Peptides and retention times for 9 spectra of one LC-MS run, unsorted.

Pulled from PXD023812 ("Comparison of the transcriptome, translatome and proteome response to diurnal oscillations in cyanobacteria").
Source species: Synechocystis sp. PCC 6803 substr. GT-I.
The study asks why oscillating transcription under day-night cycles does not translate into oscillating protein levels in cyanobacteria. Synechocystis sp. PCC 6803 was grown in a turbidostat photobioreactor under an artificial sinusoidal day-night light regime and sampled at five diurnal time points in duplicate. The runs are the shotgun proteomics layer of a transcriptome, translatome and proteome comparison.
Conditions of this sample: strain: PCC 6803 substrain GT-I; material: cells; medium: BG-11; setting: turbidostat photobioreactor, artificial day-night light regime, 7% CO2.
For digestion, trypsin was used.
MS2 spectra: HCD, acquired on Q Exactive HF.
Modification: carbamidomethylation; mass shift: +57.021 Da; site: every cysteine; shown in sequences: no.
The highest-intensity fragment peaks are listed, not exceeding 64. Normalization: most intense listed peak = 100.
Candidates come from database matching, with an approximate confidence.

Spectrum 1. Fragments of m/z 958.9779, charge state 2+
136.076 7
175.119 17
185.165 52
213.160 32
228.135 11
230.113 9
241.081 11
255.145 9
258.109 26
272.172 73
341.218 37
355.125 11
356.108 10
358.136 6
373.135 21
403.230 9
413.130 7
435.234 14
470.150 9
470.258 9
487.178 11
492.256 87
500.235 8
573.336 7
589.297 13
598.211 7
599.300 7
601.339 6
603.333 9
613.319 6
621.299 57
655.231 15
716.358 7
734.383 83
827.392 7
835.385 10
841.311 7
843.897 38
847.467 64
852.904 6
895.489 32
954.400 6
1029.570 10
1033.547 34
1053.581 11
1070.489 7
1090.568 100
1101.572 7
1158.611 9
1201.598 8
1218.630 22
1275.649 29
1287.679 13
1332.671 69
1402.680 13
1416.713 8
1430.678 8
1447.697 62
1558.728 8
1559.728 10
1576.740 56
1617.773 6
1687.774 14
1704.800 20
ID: LVQEDGGQGWILEGYPR (prob. 0.99)
Fragment annotation:
m/z 175.119: y1 +R
m/z 272.172: y2 +P
m/z 435.234: y3 +Y
m/z 492.256: y4 +G
m/z 621.299: y5 +E
m/z 734.383: y6 +L
m/z 847.467: y7 +I
m/z 1033.547: y8 +W
m/z 1090.568: y9 +G
m/z 1218.630: y10 +Q
m/z 1275.649: y11 +G
m/z 1332.671: y12 +G
m/z 1447.697: y13 +D
m/z 1576.740: y14 +E
m/z 1704.800: y15 +Q
m/z 852.904: y15++
m/z 213.160: b2 +LV
m/z 341.218: b3 +Q
m/z 470.258: b4 +E
m/z 827.392: b8
m/z 1070.489: b10 +GW
m/z 255.145: y2-NH3
m/z 1201.598: y10-NH3
m/z 1430.678: y13-NH3
m/z 1558.728: y14-H2O
m/z 1687.774: y15-NH3
m/z 843.897: y15-H2O++
m/z 185.165: a2
m/z 228.135: internal VQ
m/z 230.113: internal QE-CO
m/z 258.109: internal QE
m/z 355.125: internal QED-H2O
m/z 358.136: internal DGGQ
m/z 373.135: internal QED
m/z 136.076: Imm-Y
m/z 1559.728: y14-H2O isotope
Eluted at 50.5 min

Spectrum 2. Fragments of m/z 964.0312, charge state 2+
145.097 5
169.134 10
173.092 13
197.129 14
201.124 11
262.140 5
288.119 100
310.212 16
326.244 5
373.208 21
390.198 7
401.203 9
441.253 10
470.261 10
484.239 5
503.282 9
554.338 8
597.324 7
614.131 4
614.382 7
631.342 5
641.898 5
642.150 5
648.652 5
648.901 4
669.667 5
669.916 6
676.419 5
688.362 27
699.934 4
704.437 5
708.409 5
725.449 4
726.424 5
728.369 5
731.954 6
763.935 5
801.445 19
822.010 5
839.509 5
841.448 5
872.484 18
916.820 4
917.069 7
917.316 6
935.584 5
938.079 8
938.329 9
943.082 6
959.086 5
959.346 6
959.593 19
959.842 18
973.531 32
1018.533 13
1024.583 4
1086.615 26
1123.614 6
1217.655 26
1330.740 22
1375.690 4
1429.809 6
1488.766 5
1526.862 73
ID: TADIPVLMLTALGQIQDK (prob. 0.99)
Fragment annotation:
m/z 262.140: y2 +DK
m/z 390.198: y3 +Q
m/z 503.282: y4 +I
m/z 631.342: y5 +Q
m/z 688.362: y6 +G
m/z 801.445: y7 +L
m/z 872.484: y8 +A
m/z 973.531: y9 +T
m/z 1086.615: y10 +L
m/z 1217.655: y11 +M
m/z 1330.740: y12 +L
m/z 1429.809: y13 +V
m/z 1526.862: y14 +P
m/z 763.935: y14++
m/z 173.092: b2 +TA
m/z 288.119: b3 +D
m/z 401.203: b4 +I
m/z 597.324: b6 +PV
m/z 841.448: b8 +LM
m/z 145.097: a2
m/z 373.208: a4
m/z 169.134: internal PV-CO
m/z 197.129: internal PV
m/z 310.212: internal IPV
m/z 441.253: internal PVLM
m/z 554.338: internal PVLML
Likely also present: VLLILDEIPENVFLSGR [z=2] - b3 326.244, y9 1018.533, y12 1375.690, y13 1488.766
Eluted at 72.4 min

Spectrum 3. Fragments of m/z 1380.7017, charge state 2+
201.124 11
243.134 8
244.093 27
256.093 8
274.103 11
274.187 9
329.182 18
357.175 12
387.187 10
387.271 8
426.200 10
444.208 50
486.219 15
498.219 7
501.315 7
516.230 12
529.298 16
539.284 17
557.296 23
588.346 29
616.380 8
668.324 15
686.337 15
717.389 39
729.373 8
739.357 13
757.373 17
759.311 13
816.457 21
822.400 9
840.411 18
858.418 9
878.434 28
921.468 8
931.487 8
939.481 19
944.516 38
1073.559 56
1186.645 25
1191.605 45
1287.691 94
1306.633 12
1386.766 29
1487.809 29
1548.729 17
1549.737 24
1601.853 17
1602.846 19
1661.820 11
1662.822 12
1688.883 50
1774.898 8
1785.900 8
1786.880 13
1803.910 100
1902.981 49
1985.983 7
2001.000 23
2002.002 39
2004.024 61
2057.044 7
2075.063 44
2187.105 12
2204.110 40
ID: SIQDIEATVDSNTVTLEQVESNIVR (prob. 0.99)
Fragment annotation:
m/z 274.187: y2 +VR
m/z 387.271: y3 +I
m/z 501.315: y4 +N
m/z 588.346: y5 +S
m/z 717.389: y6 +E
m/z 816.457: y7 +V
m/z 944.516: y8 +Q
m/z 1073.559: y9 +E
m/z 1186.645: y10 +L
m/z 1287.691: y11 +T
m/z 1386.766: y12 +V
m/z 1487.809: y13 +T
m/z 1601.853: y14 +N
m/z 1688.883: y15 +S
m/z 1803.910: y16 +D
m/z 1902.981: y17 +V
m/z 2004.024: y18 +T
m/z 2075.063: y19 +A
m/z 2204.110: y20 +E
m/z 201.124: b2 +SI
m/z 329.182: b3 +Q
m/z 444.208: b4 +D
m/z 557.296: b5 +I
m/z 686.337: b6 +E
m/z 757.373: b7 +A
m/z 858.418: b8 +T
m/z 1785.900: y16-H2O
m/z 1786.880: y16-NH3
m/z 2057.044: y19-H2O
m/z 426.200: b4-H2O
m/z 539.284: b5-H2O
m/z 668.324: b6-H2O
m/z 739.357: b7-H2O
m/z 840.411: b8-H2O
m/z 939.481: b9-H2O
m/z 529.298: a5
m/z 729.373: a7
m/z 243.134: internal IE
m/z 244.093: internal QD
m/z 357.175: internal IQD
m/z 387.187: internal ATVD
m/z 486.219: internal QDIE
m/z 1602.846: y14 isotope
Eluted at 66.3 min

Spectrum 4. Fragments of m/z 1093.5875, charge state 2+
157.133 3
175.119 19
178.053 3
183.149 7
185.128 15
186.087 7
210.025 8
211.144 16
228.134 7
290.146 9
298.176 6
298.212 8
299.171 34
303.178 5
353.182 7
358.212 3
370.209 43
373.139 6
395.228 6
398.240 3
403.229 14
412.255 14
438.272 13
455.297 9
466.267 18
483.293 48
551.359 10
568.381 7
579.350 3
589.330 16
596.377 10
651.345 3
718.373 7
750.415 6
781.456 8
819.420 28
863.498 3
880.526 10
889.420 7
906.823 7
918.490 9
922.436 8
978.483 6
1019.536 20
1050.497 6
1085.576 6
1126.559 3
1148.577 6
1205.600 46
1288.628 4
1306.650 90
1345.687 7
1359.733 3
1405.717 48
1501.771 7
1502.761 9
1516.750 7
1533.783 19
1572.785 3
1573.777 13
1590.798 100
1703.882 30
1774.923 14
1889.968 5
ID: LAINALGQVTGETVTESVLDR (prob. 0.99)
Fragment annotation:
m/z 175.119: y1 +R
m/z 290.146: y2 +D
m/z 403.229: y3 +L
m/z 589.330: y5 +SV
m/z 718.373: y6 +E
m/z 819.420: y7 +T
m/z 918.490: y8 +V
m/z 1019.536: y9 +T
m/z 1148.577: y10 +E
m/z 1205.600: y11 +G
m/z 1306.650: y12 +T
m/z 1405.717: y13 +V
m/z 1533.783: y14 +Q
m/z 1590.798: y15 +G
m/z 1703.882: y16 +L
m/z 1774.923: y17 +A
m/z 185.128: b2 +LA
m/z 298.212: b3 +I
m/z 412.255: b4 +N
m/z 483.293: b5 +A
m/z 596.377: b6 +L
m/z 781.456: b8 +GQ
m/z 880.526: b9 +V
m/z 1288.628: y12-H2O
m/z 1516.750: y14-NH3
m/z 1572.785: y15-H2O
m/z 1573.777: y15-NH3
m/z 395.228: b4-NH3
m/z 466.267: b5-NH3
m/z 579.350: b6-NH3
m/z 863.498: b9-NH3
m/z 157.133: a2
m/z 455.297: a5
m/z 568.381: a6
m/z 186.087: internal NA
m/z 228.134: internal IN
m/z 299.171: internal AIN
m/z 370.209: internal AINA
m/z 398.240: internal LGQV
Eluted at 57.2 min

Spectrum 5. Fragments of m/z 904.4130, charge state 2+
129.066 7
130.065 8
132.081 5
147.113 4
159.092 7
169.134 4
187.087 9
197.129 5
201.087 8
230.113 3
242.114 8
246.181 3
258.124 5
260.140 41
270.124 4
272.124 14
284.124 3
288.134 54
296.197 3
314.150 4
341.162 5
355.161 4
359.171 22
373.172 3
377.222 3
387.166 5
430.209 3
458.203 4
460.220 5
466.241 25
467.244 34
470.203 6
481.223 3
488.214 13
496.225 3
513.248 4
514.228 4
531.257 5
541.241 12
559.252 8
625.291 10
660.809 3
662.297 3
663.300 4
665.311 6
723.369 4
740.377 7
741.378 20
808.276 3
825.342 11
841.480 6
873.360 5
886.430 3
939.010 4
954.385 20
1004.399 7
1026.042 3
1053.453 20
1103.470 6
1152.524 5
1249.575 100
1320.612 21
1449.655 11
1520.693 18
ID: TWAEAPVVECCQMVK (prob. 0.99)
Fragment annotation:
m/z 147.113: y1 +K
m/z 246.181: y2 +V
m/z 377.222: y3 +M
m/z 665.311: y5 +CQ
m/z 825.342: y6 +C
m/z 954.385: y7 +E
m/z 1053.453: y8 +V
m/z 1152.524: y9 +V
m/z 1249.575: y10 +P
m/z 625.291: y10++
m/z 1320.612: y11 +A
m/z 660.809: y11++
m/z 1449.655: y12 +E
m/z 1520.693: y13 +A
m/z 288.134: b2 +TW
m/z 359.171: b3 +A
m/z 488.214: b4 +E
m/z 559.252: b5 +A
m/z 270.124: b2-H2O
m/z 341.162: b3-H2O
m/z 470.203: b4-H2O
m/z 541.241: b5-H2O
m/z 260.140: a2
m/z 460.220: a4
m/z 531.257: a5
m/z 169.134: internal PV-CO
m/z 197.129: internal PV
m/z 201.087: internal AE
m/z 258.124: internal WA
m/z 272.124: internal AEA
m/z 296.197: internal PVV
m/z 387.166: internal WAE
m/z 458.203: internal WAEA
m/z 159.092: Imm-W
Eluted at 42.3 min

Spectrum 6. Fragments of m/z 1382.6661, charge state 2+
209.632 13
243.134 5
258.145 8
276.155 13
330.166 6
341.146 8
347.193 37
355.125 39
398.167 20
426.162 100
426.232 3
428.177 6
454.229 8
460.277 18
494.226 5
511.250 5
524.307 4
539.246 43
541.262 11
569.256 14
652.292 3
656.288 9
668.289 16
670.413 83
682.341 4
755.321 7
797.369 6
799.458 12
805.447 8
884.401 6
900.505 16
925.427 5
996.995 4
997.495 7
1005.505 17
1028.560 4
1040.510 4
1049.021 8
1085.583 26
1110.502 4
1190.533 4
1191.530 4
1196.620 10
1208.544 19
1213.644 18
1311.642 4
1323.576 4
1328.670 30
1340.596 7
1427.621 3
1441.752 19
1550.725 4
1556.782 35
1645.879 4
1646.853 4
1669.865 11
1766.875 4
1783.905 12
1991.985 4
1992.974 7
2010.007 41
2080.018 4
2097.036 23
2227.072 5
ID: [-17.0265]-QENALESPENLDLDQGQTEPLLAEK (prob. 0.99)
Fragment annotation:
m/z 276.155: y2 +EK
m/z 347.193: y3 +A
m/z 460.277: y4 +L
m/z 670.413: y6 +PL
m/z 799.458: y7 +E
m/z 900.505: y8 +T
m/z 1028.560: y9 +Q
m/z 1085.583: y10 +G
m/z 1213.644: y11 +Q
m/z 1328.670: y12 +D
m/z 1441.752: y13 +L
m/z 1556.782: y14 +D
m/z 1669.865: y15 +L
m/z 1783.905: y16 +N
m/z 2010.007: y18 +PE
m/z 1005.505: y18++
m/z 2097.036: y19 +S
m/z 1049.021: y19++
m/z 355.125: b3 +[-17.0265]-QEN
m/z 426.162: b4 +A
m/z 539.246: b5 +L
m/z 668.289: b6 +E
m/z 755.321: b7 +S
m/z 1208.544: b11
m/z 1323.576: b12 +D
m/z 258.145: y2-H2O
m/z 330.166: y3-NH3
m/z 1196.620: y11-NH3
m/z 1311.642: y12-NH3
m/z 1766.875: y16-NH3
m/z 1991.985: y18-H2O
m/z 1992.974: y18-NH3
m/z 996.995: y18-NH3++
m/z 2080.018: y19-NH3
m/z 1040.510: y19-NH3++
m/z 1190.533: b11-H2O
m/z 398.167: a4
m/z 511.250: a5
m/z 243.134: internal LE
m/z 341.146: internal PEN
m/z 428.177: internal SPEN
m/z 454.229: internal PENL
m/z 524.307: internal PLLAE
m/z 569.256: internal PENLD
m/z 682.341: internal PENLDL
m/z 997.495: y18-NH3++ isotope
m/z 1191.530: b11-H2O isotope
Eluted at 59.9 min

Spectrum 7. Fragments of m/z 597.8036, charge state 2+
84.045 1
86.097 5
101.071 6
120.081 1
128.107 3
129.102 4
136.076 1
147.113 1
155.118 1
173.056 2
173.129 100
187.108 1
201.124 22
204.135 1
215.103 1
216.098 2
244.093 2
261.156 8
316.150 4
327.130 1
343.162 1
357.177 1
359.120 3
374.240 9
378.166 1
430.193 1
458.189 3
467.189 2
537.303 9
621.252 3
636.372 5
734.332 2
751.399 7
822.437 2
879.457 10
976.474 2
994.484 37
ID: TVDGADVYLGGK (prob. 0.99)
Fragment annotation:
m/z 147.113: y1 +K
m/z 204.135: y2 +G
m/z 261.156: y3 +G
m/z 374.240: y4 +L
m/z 537.303: y5 +Y
m/z 636.372: y6 +V
m/z 751.399: y7 +D
m/z 822.437: y8 +A
m/z 879.457: y9 +G
m/z 994.484: y10 +D
m/z 201.124: b2 +TV
m/z 316.150: b3 +D
m/z 129.102: y1-H2O
m/z 187.108: y2-NH3
m/z 976.474: y10-H2O
m/z 173.129: a2
m/z 173.056: internal DG
m/z 215.103: internal VD
m/z 244.093: internal DGA
m/z 343.162: internal VDGA
m/z 359.120: internal DGAD
m/z 378.166: internal DVY
m/z 86.097: Imm-L/I
m/z 136.076: Imm-Y
Eluted at 34.3 min

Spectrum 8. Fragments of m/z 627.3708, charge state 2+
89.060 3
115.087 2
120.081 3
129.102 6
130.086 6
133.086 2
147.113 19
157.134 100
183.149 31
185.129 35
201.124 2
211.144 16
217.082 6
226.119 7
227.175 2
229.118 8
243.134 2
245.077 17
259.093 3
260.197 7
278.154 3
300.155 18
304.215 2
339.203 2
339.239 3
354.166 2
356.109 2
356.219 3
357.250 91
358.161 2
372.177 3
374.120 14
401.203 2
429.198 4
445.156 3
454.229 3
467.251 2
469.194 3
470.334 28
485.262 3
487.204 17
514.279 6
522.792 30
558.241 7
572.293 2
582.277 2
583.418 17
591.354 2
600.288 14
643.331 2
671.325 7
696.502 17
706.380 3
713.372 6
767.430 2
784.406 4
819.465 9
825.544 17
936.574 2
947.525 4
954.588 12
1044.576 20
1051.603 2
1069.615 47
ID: ALDEEILLPLK (prob. 0.99)
Fragment annotation:
m/z 147.113: y1 +K
m/z 260.197: y2 +L
m/z 357.250: y3 +P
m/z 470.334: y4 +L
m/z 583.418: y5 +L
m/z 696.502: y6 +I
m/z 825.544: y7 +E
m/z 954.588: y8 +E
m/z 1069.615: y9 +D
m/z 185.129: b2 +AL
m/z 300.155: b3 +D
m/z 429.198: b4 +E
m/z 558.241: b5 +E
m/z 671.325: b6 +I
m/z 784.406: b7 +L
m/z 129.102: y1-H2O
m/z 130.086: y1-NH3
m/z 339.239: y3-H2O
m/z 936.574: y8-H2O
m/z 1051.603: y9-H2O
m/z 157.134: a2
m/z 401.203: a4
m/z 643.331: a6
m/z 183.149: internal LP-CO
m/z 201.124: internal LD-CO
m/z 211.144: internal LP
m/z 217.082: internal DE-CO
m/z 227.175: internal IL
m/z 229.118: internal LD
m/z 243.134: internal EI
m/z 245.077: internal DE
m/z 259.093: internal EE
m/z 354.166: internal EEI-H2O
m/z 356.109: internal DEE-H2O
m/z 356.219: internal EIL
m/z 358.161: internal LDE
m/z 372.177: internal EEI
m/z 374.120: internal DEE
m/z 485.262: internal EEIL
m/z 487.204: internal LDEE
Eluted at 55.7 min

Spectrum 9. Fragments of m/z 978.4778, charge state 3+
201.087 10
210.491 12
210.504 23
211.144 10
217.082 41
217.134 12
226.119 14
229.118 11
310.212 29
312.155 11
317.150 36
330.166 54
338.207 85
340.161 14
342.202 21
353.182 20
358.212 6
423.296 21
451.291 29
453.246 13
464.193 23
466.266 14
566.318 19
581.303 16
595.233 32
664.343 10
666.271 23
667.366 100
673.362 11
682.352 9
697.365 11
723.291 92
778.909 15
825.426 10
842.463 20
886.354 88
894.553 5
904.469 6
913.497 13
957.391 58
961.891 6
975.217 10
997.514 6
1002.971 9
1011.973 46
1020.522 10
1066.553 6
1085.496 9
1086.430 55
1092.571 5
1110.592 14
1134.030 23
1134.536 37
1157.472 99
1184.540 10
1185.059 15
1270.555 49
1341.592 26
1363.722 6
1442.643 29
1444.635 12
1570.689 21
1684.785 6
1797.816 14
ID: [-17.0265]-QLILDTPFPQNLQTAIAEAYGAMCER (prob. 0.99)
Fragment annotation:
m/z 464.193: y3 +CER
m/z 595.233: y4 +M
m/z 666.271: y5 +A
m/z 723.291: y6 +G
m/z 886.354: y7 +Y
m/z 957.391: y8 +A
m/z 1086.430: y9 +E
m/z 1157.472: y10 +A
m/z 1270.555: y11 +I
m/z 1341.592: y12 +A
m/z 1442.643: y13 +T
m/z 1570.689: y14 +Q
m/z 1797.816: y16 +NL
m/z 1011.973: y18++ +PQ
m/z 1134.030: y20++ +PF
m/z 338.207: b3 +[-17.0265]-QLI
m/z 451.291: b4 +L
m/z 566.318: b5 +D
m/z 667.366: b6 +T
m/z 1363.722: b12
m/z 1002.971: y18-H2O++
m/z 310.212: a3
m/z 423.296: a4
m/z 201.087: internal AE
m/z 217.082: internal DT
m/z 226.119: internal PQ
m/z 229.118: internal LD
m/z 312.155: internal LDT-H2O
m/z 330.166: internal LDT
m/z 340.161: internal PQN
m/z 342.202: internal ILD
m/z 453.246: internal PQNL
m/z 581.303: internal PQNLQ
m/z 682.352: internal PQNLQT
m/z 697.365: internal PFPQNL
m/z 1134.536: y20++ isotope
Eluted at 90.4 min